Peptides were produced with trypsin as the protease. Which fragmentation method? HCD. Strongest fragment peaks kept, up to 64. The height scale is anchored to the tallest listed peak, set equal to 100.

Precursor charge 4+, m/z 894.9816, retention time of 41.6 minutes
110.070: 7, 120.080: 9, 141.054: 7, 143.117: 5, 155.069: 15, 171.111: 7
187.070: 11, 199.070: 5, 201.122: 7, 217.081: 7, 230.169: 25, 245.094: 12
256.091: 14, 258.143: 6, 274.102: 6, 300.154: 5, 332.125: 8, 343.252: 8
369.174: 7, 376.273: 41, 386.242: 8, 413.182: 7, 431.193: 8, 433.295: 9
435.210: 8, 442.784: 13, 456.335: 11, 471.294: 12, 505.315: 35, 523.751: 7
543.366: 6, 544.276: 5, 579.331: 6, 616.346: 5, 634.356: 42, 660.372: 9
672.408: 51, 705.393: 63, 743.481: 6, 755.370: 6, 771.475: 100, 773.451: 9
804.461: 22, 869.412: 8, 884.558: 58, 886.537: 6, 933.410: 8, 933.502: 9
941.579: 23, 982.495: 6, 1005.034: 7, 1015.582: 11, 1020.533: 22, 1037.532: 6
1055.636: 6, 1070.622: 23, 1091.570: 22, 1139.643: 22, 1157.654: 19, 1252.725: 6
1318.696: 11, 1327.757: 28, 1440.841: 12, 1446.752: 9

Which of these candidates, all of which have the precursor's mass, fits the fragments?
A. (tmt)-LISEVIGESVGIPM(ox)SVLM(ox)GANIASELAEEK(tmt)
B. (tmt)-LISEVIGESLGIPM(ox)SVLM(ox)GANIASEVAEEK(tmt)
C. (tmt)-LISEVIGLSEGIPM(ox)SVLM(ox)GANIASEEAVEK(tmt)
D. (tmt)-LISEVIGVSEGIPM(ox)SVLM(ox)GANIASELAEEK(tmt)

Option: B; peptide: (tmt)-LISEVIGESLGIPM(ox)SVLM(ox)GANIASEVAEEK(tmt). Matched b and y fragment ions: 14 for A, 21 for B, 17 for C and 12 for D.

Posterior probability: 0.99
Peak assignments:
- 376.273: y1
- 505.315: y2
- 634.356: y3
- 705.393: y4
- 804.461: y5
- 933.502: y6
- 1020.533: y7
- 1091.570: y8
- 1318.696: y10
- 1446.752: y12
- 343.252: b1
- 456.335: b2
- 543.366: b3
- 672.408: b4
- 771.475: b5
- 884.558: b6
- 941.579: b7
- 1070.622: b8
- 1157.654: b9
- 1327.757: b11
- 1440.841: b12
- 616.346: y3-H2O
- 1139.643: b9-H2O
- 1252.725: b10-H2O
- 743.481: a5
- 143.117: internal IG-CO
- 171.111: internal IG
- 187.070: internal GE
- 199.070: internal SE-H2O
- 201.122: internal IS
- 217.081: internal SE
- 245.094: internal PM(ox)
- 256.091: internal GES-H2O
- 258.143: internal SLG
- 274.102: internal GES
- 300.154: internal IGE
- 332.125: internal PM(ox)S
- 431.193: internal PM(ox)SV
- 544.276: internal PM(ox)SVL
- 230.169: tag ion